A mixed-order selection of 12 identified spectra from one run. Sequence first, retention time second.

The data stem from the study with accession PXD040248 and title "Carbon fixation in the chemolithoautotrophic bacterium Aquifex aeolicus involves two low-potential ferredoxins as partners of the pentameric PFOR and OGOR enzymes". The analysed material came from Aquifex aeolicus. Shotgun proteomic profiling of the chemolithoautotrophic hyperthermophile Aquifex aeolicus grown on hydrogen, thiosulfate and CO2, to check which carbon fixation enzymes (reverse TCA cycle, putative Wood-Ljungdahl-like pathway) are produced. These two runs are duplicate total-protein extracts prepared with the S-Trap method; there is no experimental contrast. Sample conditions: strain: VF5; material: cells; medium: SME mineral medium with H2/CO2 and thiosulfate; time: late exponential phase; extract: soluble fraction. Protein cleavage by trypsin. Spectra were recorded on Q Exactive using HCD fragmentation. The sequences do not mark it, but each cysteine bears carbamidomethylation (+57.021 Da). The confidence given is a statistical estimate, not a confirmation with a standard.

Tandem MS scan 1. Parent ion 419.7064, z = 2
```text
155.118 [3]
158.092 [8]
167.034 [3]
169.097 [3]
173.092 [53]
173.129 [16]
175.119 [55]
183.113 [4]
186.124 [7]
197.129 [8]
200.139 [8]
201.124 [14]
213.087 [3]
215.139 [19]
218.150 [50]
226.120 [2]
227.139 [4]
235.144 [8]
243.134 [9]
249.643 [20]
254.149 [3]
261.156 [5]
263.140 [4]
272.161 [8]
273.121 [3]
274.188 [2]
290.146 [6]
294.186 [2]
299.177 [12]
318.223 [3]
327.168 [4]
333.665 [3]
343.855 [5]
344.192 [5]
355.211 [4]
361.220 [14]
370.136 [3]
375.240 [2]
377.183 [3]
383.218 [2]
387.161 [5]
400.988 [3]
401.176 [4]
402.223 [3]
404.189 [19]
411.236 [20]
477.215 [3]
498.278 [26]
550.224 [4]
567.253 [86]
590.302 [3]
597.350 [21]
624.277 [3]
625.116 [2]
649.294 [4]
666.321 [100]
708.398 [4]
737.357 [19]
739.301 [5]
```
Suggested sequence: TAVYNDR
Confidence: 99%
Interpreted peaks: 158.092 = y1-NH3; 173.092 = b2; 175.119 = y1; 235.144 = internal VY-CO; 254.149 = b3-H2O; 263.140 = internal VY; 272.161 = b3; 273.121 = y2-NH3; 290.146 = y2; 333.665 = y5 2+; 377.183 = internal VYN; 387.161 = y3-NH3; 404.189 = y3; 550.224 = y4-NH3; 567.253 = y4; 649.294 = y5-NH3; 666.321 = y5; 737.357 = y6
tR = 14.3 min

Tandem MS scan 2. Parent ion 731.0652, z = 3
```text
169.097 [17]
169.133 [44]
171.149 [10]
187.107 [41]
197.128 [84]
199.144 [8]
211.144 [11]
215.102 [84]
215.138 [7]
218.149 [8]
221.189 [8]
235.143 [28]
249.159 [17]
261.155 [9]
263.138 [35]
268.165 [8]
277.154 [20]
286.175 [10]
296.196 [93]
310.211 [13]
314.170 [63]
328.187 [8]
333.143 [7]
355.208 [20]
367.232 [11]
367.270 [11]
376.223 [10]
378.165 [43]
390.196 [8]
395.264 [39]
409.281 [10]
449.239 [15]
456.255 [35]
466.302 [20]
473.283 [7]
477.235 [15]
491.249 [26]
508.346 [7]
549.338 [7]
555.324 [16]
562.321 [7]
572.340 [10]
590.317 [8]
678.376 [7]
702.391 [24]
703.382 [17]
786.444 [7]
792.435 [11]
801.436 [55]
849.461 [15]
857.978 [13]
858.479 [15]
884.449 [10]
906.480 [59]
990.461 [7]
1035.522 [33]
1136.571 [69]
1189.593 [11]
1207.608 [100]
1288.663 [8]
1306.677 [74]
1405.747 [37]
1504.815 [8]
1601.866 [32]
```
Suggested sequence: VDVYLPVVVATEGFFVTHAK
Confidence: 99%
Interpreted peaks: 169.133 = internal PV-CO; 171.149 = internal VV-CO; 187.107 = a2; 197.128 = internal PV; 199.144 = internal VV; 211.144 = internal LP; 215.102 = b2; 218.149 = y2; 235.143 = internal VY-CO; 249.159 = internal YL-CO; 263.138 = internal VY; 277.154 = internal YL; 286.175 = a3; 296.196 = internal PVV; 310.211 = internal LPV; 314.170 = b3; 355.208 = y3; 376.223 = internal VYL; 378.165 = internal DVY; 395.264 = internal PVVV; 409.281 = internal LPVV; 449.239 = a4; 456.255 = y4; 466.302 = internal PVVVA; 477.235 = b4; 491.249 = internal DVYL; 555.324 = y5; 562.321 = a5; 590.317 = b5; 702.391 = y6; 703.382 = y13 2+; 786.444 = b7; 792.435 = y15-H2O 2+; 801.436 = y15 2+; 849.461 = y7; 857.978 = y16 2+; 858.479 = y16 2+ 13C; 906.480 = y8; 1035.522 = y9; 1136.571 = y10; 1189.593 = y11-H2O; 1207.608 = y11; 1288.663 = y12-H2O; 1306.677 = y12; 1405.747 = y13; 1504.815 = y14; 1601.866 = y15
tR = 141.5 min

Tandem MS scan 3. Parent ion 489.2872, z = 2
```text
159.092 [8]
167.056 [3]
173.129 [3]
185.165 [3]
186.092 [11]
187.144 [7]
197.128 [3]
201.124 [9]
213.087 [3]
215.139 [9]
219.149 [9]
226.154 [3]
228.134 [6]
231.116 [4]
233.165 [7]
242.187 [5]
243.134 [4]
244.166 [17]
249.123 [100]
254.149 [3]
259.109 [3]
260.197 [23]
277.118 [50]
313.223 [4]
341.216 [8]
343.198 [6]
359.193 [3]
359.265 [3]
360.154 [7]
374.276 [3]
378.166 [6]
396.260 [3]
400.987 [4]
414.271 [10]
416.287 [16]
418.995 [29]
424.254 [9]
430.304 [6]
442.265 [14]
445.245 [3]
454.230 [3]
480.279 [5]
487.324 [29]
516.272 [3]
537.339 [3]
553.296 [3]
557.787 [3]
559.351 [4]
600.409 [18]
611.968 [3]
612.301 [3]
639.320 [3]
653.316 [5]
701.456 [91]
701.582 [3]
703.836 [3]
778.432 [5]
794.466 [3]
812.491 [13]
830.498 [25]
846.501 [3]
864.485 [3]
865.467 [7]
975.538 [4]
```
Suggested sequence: FETLAGVIK
Confidence: 99%
Interpreted peaks: 187.144 = internal TL-CO; 197.128 = internal TL-H2O; 215.139 = internal TL; 228.134 = internal AGV; 242.187 = y2-H2O; 244.166 = y5 2+; 249.123 = a2; 259.109 = b2-H2O; 260.197 = y2; 277.118 = b2; 341.216 = internal LAGV; 343.198 = internal TLAG; 359.265 = y3; 360.154 = b3-H2O; 378.166 = b3; 416.287 = y4; 480.279 = p-H2O 2+; 487.324 = y5; 600.409 = y6; 701.456 = y7; 812.491 = y8-H2O; 830.498 = y8
tR = 92.1 min

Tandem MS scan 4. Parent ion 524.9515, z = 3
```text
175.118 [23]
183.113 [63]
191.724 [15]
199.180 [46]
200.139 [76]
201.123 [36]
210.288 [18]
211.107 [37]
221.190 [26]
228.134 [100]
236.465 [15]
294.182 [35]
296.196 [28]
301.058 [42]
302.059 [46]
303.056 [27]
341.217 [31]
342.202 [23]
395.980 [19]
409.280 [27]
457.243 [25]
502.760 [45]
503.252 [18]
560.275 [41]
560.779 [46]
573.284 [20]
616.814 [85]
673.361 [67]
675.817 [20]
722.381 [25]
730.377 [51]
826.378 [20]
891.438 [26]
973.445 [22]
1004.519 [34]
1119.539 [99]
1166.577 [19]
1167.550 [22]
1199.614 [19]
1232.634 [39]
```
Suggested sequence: LNLLDLYRDYFK
Confidence: 99%
Interpreted peaks: 200.139 = a2; 211.107 = b2-NH3; 228.134 = b2; 294.182 = y2; 341.217 = b3; 342.202 = internal LLD; 457.243 = y3; 502.760 = y7 2+; 560.275 = y8 2+; 560.779 = y8 2+ 13C; 616.814 = y9 2+; 673.361 = y10 2+; 730.377 = y11 2+; 891.438 = y6; 1004.519 = y7; 1119.539 = y8; 1232.634 = y9
tR = 140.3 min

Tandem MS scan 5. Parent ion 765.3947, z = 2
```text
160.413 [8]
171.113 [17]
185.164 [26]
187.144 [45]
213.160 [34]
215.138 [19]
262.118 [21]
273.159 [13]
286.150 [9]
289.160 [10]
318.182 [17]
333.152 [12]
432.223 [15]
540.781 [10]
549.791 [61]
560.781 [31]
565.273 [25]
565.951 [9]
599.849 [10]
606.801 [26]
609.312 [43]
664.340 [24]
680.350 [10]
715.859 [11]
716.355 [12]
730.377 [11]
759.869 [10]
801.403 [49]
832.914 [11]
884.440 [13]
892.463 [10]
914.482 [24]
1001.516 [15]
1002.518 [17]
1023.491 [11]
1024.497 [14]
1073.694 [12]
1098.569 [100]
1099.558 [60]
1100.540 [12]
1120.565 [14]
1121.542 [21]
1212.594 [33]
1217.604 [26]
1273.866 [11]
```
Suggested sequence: VAFNPSIHVFENR
Confidence: 99%
Interpreted peaks: 171.113 = b2; 262.118 = internal FN; 289.160 = y2; 318.182 = b3; 432.223 = b4; 540.781 = y9-H2O 2+; 549.791 = y9 2+; 565.273 = y4; 664.340 = y5; 680.350 = y11 2+; 715.859 = y12 2+; 716.355 = y12 2+ 13C; 801.403 = y6; 914.482 = y7; 1001.516 = y8; 1002.518 = y8 13C; 1098.569 = y9
tR = 97.2 min

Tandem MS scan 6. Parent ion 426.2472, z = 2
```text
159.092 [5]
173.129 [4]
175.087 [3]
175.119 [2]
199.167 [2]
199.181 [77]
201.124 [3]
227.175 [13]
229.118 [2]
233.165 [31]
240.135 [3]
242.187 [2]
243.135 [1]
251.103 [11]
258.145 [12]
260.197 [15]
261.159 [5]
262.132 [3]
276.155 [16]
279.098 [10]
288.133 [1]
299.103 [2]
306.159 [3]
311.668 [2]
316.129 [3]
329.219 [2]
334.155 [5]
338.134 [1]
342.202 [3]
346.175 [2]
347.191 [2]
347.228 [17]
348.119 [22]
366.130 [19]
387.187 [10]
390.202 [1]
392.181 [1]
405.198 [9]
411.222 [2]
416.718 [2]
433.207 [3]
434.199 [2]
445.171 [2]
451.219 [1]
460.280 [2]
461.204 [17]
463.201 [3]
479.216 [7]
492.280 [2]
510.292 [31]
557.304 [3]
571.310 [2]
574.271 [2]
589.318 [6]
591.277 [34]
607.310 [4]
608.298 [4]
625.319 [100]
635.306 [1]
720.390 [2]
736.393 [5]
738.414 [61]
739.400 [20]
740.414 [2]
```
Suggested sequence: LLDYSIK
Confidence: 99%
Interpreted peaks: 173.129 = internal SI-CO; 199.181 = a2; 201.124 = internal SI; 227.175 = b2; 229.118 = internal LD; 242.187 = y2-H2O; 251.103 = internal YS; 260.197 = y2; 279.098 = internal DY; 329.219 = y3-H2O; 342.202 = b3; 347.228 = y3; 348.119 = internal DYS-H2O; 366.130 = internal DYS; 392.181 = internal LDY; 479.216 = internal LDYS; 492.280 = y4-H2O; 510.292 = y4; 607.310 = y5-H2O; 608.298 = y5-NH3; 625.319 = y5; 720.390 = y6-H2O
Probable co-eluting peptide: LFELAEK, 2+, precursor 425.24. Ions: 261.159 = b2; 276.155 = y2; 347.191 = y3; 390.202 = b3; 460.280 = y4; 589.318 = y5
tR = 72.5 min

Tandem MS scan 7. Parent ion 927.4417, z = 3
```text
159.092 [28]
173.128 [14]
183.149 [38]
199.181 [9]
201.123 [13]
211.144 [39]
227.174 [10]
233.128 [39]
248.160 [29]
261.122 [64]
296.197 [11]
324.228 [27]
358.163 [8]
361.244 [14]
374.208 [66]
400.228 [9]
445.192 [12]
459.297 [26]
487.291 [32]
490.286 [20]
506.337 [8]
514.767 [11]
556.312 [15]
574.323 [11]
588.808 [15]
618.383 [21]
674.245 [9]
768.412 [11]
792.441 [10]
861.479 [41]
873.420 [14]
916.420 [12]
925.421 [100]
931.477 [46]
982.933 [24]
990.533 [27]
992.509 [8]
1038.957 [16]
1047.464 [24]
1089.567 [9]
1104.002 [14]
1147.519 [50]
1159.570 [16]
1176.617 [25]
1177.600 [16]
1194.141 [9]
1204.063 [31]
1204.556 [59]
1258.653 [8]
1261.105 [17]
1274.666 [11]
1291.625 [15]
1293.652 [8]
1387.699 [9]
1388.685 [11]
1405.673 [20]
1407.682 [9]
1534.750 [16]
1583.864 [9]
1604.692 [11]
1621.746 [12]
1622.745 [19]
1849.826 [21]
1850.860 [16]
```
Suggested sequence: YPIISIEDPMSENDWEGWKEITK
Confidence: 99%
Interpreted peaks: 159.092 = imm(W); 173.128 = internal IS-CO; 183.149 = internal PI-CO; 199.181 = internal II-CO; 201.123 = internal IS; 211.144 = internal PI; 227.174 = internal II; 233.128 = a2; 248.160 = y2; 261.122 = b2; 324.228 = internal PII; 358.163 = internal IED; 361.244 = y3; 374.208 = b3; 445.192 = internal SIED; 459.297 = a4; 487.291 = b4; 490.286 = y4; 556.312 = b5-H2O; 574.323 = b5; 588.808 = y9 2+; 618.383 = y5; 674.245 = internal PMSEND; 861.479 = y7; 916.420 = y15-H2O 2+; 925.421 = y15 2+; 931.477 = b8; 982.933 = y16 2+; 990.533 = y8; 1038.957 = y17-NH3 2+; 1047.464 = y17 2+; 1104.002 = y18 2+; 1147.519 = y19 2+; 1159.570 = b10; 1204.063 = y20 2+; 1204.556 = y20 2+ 13C; 1291.625 = y10; 1405.673 = y11; 1621.746 = y13; 1622.745 = y13 13C; 1849.826 = y15
tR = 136.7 min

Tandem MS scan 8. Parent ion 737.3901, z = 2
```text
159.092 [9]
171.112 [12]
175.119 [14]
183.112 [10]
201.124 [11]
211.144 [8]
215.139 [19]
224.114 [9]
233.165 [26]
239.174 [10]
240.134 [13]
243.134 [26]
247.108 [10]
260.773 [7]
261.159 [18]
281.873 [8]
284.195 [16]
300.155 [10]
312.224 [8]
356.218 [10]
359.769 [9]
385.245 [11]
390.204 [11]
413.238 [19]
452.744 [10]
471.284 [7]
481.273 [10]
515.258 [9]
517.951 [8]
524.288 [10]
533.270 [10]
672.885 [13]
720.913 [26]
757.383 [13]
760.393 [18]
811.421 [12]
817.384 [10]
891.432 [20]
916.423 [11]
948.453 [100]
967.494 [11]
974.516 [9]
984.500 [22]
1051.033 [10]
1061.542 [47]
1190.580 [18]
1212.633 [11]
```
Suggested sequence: LGLELGMNIETQR
Confidence: 99%
Interpreted peaks: 171.112 = b2; 175.119 = y1; 284.195 = b3; 300.155 = internal GLE; 356.218 = internal LEL; 385.245 = a4; 413.238 = b4; 515.258 = y4-H2O; 533.270 = y4; 760.393 = y6; 891.432 = y7; 948.453 = y8; 1061.542 = y9; 1190.580 = y10
tR = 120.6 min

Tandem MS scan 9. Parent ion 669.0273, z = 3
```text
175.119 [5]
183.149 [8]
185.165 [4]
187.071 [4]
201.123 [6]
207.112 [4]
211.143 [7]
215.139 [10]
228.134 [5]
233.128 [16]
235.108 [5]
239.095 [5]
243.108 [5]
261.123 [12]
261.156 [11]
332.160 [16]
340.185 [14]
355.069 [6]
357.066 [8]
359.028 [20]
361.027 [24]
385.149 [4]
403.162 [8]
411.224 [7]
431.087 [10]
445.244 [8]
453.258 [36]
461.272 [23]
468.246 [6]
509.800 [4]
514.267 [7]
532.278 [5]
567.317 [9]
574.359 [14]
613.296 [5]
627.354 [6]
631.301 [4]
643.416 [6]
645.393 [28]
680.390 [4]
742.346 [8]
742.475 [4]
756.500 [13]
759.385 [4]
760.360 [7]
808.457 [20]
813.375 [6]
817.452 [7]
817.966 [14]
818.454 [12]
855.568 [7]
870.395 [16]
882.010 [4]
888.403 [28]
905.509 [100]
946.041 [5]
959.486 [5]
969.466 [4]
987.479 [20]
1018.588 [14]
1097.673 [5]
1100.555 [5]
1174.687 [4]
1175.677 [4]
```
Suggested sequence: EGFSPLEAGVLPYAISLNK
Confidence: 99%
Interpreted peaks: 183.149 = internal PL-CO; 187.071 = b2; 201.123 = internal IS; 207.112 = internal FS-CO; 211.143 = internal PL; 228.134 = internal LN; 233.128 = internal PY-CO; 235.108 = internal FS; 261.123 = internal PY; 261.156 = y2; 332.160 = internal FSP; 340.185 = internal PLE; 403.162 = b4-H2O; 411.224 = internal PLEA; 445.244 = internal FSPL; 453.258 = y8 2+; 461.272 = y4; 468.246 = internal PLEAG; 509.800 = y9 2+; 532.278 = internal PYAIS; 567.317 = internal PLEAGV; 574.359 = y5; 613.296 = b6-H2O; 631.301 = b6; 645.393 = y6; 742.346 = b7-H2O; 760.360 = b7; 808.457 = y7; 813.375 = b8-H2O; 870.395 = b9-H2O; 888.403 = b9; 905.509 = y8; 959.486 = a10; 969.466 = b10-H2O; 987.479 = b10; 1018.588 = y9; 1100.555 = b11; 1174.687 = y11
tR = 138.6 min

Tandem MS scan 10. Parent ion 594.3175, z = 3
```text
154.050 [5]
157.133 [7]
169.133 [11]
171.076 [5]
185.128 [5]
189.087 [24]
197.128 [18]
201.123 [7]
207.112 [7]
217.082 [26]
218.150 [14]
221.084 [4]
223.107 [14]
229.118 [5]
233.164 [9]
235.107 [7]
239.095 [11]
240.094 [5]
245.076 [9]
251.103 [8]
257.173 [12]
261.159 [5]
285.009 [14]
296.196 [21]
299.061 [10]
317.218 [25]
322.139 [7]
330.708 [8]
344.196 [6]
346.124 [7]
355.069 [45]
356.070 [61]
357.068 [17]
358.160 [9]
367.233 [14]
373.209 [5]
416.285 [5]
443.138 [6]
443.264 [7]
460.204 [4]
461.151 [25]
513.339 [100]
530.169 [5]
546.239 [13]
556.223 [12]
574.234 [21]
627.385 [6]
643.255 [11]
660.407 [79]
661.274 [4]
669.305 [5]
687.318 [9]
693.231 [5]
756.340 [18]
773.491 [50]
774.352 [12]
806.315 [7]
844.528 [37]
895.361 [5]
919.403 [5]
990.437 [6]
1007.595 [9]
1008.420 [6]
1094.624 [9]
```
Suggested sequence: SEEDILSYALFPVVAK
Confidence: 99%
Interpreted peaks: 157.133 = internal AL-CO; 169.133 = internal PV-CO; 185.128 = internal AL; 189.087 = a2; 197.128 = internal PV; 201.123 = y2-NH3; 207.112 = internal YA-CO; 217.082 = b2; 218.150 = y2; 223.107 = internal SY-CO; 229.118 = internal DI; 233.164 = internal LF-CO; 235.107 = internal YA; 245.076 = internal ED; 251.103 = internal SY; 257.173 = y5 2+; 261.159 = internal LF; 296.196 = internal PVV; 317.218 = y3; 322.139 = internal SYA; 330.708 = y6 2+; 344.196 = internal FPV; 346.124 = b3; 358.160 = internal EDI; 367.233 = internal PVVA; 416.285 = y4; 443.138 = b4-H2O; 443.264 = internal FPVV; 461.151 = b4; 513.339 = y5; 546.239 = a5; 556.223 = b5-H2O; 574.234 = b5; 660.407 = y6; 669.305 = b6-H2O; 687.318 = b6; 756.340 = b7-H2O; 773.491 = y7; 774.352 = b7; 844.528 = y8; 919.403 = b8-H2O; 990.437 = b9-H2O; 1007.595 = y9; 1094.624 = y10
tR = 141.2 min

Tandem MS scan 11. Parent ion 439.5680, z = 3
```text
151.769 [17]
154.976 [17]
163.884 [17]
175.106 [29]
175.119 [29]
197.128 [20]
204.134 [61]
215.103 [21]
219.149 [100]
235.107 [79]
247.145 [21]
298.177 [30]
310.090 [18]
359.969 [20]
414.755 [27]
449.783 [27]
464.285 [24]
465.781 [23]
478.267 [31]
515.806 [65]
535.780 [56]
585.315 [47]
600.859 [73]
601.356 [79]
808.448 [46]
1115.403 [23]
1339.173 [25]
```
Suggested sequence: FVDFSKEFIGK
Confidence: 99%
Interpreted peaks: 204.134 = y2; 219.149 = a2; 247.145 = b2; 464.285 = y4; 478.267 = y8 2+; 535.780 = y9 2+; 585.315 = y10 2+; 808.448 = y7
tR = 108.8 min

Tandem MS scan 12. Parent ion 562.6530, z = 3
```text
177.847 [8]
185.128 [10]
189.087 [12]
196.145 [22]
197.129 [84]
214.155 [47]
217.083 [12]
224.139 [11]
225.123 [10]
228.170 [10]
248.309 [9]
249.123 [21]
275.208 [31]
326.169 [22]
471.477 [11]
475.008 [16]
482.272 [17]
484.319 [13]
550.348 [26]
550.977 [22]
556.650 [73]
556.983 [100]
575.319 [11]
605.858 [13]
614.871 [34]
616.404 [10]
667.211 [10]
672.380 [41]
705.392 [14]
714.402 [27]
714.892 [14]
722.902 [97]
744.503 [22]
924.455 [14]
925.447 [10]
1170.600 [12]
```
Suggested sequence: QITDENQIKELVKK
Confidence: 99%
Interpreted peaks: 189.087 = internal TD-CO; 214.155 = a2; 217.083 = internal TD; 224.139 = b2-H2O; 225.123 = b2-NH3; 228.170 = internal VK; 275.208 = y2; 326.169 = b3-NH3; 482.272 = y12 3+; 484.319 = y8-H2O 2+; 550.348 = y9 2+; 556.650 = p-H2O 3+; 556.983 = p-NH3 3+; 605.858 = y10-H2O 2+; 614.871 = y10 2+; 616.404 = y5; 672.380 = y11 2+; 714.402 = y12-NH3 2+; 722.902 = y12 2+; 744.503 = y6; 924.455 = b8-H2O
tR = 68.7 min